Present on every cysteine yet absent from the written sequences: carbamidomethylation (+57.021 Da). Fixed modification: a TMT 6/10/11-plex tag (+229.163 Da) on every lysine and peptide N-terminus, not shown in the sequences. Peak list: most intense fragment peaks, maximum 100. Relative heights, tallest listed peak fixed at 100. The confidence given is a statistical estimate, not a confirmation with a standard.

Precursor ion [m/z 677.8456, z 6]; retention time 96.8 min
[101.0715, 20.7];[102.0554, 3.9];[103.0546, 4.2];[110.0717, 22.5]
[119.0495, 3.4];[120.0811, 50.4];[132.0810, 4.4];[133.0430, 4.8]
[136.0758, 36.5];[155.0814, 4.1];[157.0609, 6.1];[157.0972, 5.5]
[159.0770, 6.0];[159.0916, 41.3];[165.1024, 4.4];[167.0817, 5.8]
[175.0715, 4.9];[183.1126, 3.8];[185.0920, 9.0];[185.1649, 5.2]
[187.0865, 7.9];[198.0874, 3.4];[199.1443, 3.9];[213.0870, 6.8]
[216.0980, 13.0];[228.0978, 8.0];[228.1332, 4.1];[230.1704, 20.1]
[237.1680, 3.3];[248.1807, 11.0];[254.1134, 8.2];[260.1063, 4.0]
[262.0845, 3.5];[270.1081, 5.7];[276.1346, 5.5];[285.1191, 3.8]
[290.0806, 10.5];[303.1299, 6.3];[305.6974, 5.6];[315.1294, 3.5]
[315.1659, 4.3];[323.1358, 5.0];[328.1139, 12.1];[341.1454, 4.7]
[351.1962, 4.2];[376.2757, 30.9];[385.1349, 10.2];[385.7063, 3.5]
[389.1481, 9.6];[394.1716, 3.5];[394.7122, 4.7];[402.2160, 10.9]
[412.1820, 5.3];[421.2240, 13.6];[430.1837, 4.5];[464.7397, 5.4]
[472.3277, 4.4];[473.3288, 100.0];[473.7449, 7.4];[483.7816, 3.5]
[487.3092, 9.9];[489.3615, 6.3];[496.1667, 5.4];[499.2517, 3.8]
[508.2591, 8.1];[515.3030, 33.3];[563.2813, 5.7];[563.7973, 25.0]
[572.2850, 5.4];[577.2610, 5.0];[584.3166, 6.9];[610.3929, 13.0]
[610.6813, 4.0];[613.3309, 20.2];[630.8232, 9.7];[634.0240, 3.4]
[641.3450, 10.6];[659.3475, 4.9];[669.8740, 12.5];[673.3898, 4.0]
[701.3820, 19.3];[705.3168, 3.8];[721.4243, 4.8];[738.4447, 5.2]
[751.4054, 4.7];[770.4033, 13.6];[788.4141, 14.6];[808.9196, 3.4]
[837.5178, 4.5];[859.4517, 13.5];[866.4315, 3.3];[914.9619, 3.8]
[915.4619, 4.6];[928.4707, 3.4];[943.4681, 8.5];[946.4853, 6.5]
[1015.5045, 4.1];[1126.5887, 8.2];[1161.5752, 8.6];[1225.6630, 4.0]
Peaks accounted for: 101.0715 (imm. Q) | 102.0554 (imm. E) | 110.0717 (imm. H) | 120.0811 (imm. F) | 133.0430 (imm. C(cam)) | 136.0758 (imm. Y) | 155.0814 (int GP) | 157.0609 (int SS-H2O) | 157.0972 (int PS-CO) | 159.0770 (int SA) | 159.0916 (imm. W) | 167.0817 (int PS-H2O) | 175.0715 (int SS) | 185.0920 (int PS) | 198.0874 (int SQ-H2O) | 199.1443 (int VV) | 213.0870 (int PD) | 216.0980 (int SQ) | 228.1332 (int QV) | 230.1704 (whole tag) | 237.1680 (y2++) | 260.1063 (int VC) | 262.0845 (int CE-CO) | 270.1081 (int GPD) | 276.1346 (int FQ) | 285.1191 (int SSQ-H2O) | 290.0806 (int CE) | 303.1299 (int SSQ) | 305.6974 (y3++) | 315.1659 (int SQV) | 328.1139 (int PDD) | 376.2757 (y1) | 385.1349 (int GPDD) | 389.1481 (int VCE) | 402.2160 (b2) | 473.3288 (y2) | 483.7816 (y6++) | 487.3092 (a3) | 515.3030 (b3) | 563.7973 (y7++) | 577.2610 (int PSSSAF) | 610.3929 (y3) | 613.3309 (y8++) | 669.8740 (y9++) | 673.3898 (a4) | 701.3820 (b4) | 721.4243 (y4-NH3) | 738.4447 (y4) | 751.4054 (y10++) | 770.4033 (b5-H2O) | 788.4141 (b5) | 808.9196 (y11++) | 837.5178 (y5) | 859.4517 (b6) | 866.4315 (y12++) | 914.9619 (y13++) | 915.4619 (y13++ isotope) | 928.4707 (b7-H2O) | 943.4681 (y14++) | 946.4853 (b7) | 1015.5045 (b8-H2O) | 1126.5887 (y7) | 1161.5752 (b9) | 1225.6630 (y8)
Candidates:
1) DGLWSASSQVVLPSSSAFQGPDDYLVCEVQHPK [0.99]
Mods: only the fixed ones
Monoisotopic mass: 4061.0246 Da
Matched intensity: 79%
Bonds covered: 21 of 32
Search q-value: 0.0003
Residues the ladder does not order: D1-G2, S8-Q9, V10-Q19

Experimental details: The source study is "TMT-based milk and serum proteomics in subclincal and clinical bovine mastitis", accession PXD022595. Source species: Bos taurus. Sample details: material: serum. Protease for the digest: trypsin. Instrument of acquisition: Q Exactive.